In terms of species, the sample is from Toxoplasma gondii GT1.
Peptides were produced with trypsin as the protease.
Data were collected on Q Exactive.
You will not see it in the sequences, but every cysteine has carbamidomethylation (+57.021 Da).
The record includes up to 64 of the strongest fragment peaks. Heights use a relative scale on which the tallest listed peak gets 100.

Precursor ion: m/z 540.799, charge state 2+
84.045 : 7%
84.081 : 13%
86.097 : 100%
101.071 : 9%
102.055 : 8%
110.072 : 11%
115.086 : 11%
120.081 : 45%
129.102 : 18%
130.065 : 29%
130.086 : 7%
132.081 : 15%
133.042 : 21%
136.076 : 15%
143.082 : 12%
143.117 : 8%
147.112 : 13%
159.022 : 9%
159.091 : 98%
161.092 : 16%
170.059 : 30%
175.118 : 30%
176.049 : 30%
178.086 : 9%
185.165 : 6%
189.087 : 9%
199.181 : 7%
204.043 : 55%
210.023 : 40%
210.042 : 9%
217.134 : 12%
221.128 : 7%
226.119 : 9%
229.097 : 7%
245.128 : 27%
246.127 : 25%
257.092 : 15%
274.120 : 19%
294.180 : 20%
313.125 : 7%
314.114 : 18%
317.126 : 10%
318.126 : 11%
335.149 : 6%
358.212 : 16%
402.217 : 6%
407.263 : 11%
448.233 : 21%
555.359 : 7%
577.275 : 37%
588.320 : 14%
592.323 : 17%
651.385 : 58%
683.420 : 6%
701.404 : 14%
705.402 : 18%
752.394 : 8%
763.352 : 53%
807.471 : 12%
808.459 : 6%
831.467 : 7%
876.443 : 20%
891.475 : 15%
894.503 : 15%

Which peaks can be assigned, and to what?
147.112 = y1 +K, 294.180 = y2 +F, 407.263 = y3 +I, 651.385 = y5 +PF, 807.471 = y7 +GV, 894.503 = y8 +S, 274.120 = b2 +WS, 129.102 = y1-H2O, 130.086 = y1-NH3, 313.125 = b3-H2O, 358.212 = internal-PFI, 84.081 = immonium K-NH3, 86.097 = immonium L/I, 120.081 = immonium F, 159.091 = immonium W

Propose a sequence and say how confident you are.
WSGVPFIFK, 99%